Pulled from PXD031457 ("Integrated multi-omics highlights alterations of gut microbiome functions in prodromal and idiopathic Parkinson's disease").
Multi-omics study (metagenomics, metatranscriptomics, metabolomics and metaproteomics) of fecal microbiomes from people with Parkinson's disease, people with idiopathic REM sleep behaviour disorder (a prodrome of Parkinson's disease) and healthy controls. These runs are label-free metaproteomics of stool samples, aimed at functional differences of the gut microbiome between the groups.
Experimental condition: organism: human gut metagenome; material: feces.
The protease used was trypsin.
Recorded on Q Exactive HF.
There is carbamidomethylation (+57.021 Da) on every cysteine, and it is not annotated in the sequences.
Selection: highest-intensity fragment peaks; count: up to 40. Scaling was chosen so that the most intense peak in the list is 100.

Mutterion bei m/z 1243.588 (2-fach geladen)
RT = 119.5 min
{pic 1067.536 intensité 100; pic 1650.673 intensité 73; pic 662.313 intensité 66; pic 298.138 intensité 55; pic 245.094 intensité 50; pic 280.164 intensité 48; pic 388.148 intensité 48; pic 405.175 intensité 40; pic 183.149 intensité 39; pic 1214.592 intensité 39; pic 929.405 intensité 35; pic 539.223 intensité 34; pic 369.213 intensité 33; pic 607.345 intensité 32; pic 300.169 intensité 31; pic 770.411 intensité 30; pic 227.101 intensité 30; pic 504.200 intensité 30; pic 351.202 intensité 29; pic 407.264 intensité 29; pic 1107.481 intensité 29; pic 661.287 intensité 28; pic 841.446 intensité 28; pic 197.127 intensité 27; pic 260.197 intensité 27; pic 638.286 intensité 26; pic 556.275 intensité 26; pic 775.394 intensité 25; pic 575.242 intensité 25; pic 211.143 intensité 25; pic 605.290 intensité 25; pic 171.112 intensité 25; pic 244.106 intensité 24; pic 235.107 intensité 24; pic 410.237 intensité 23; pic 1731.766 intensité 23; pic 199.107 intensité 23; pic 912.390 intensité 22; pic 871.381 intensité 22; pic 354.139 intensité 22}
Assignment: TPM[Oxidation]PIAQMEQEFPEAYAEFLK
Posterior probability: 90%
Competing matches: TPMPIAQM[Oxidation]EQEFPEAYAEFLK, 10%
Positional isomers that this scan does not fully resolve.
Mods: oxidation on M3
Calculated monoisotopic mass: 2485.1545 Da
Bonds covered: 10 of 20
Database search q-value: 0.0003
Fragment annotation (top candidate): 171.112 is a2 | 199.107 is b2 | 260.197 is y2 | 298.138 is int PEA | 405.175 is int QEF | 407.264 is y3 | 410.237 is int PIAQ | 556.275 is b5 | 607.345 is y5 | 770.411 is y6 | 841.446 is y7 | 1067.536 is y9 | 1214.592 is y10 | 1731.766 is y14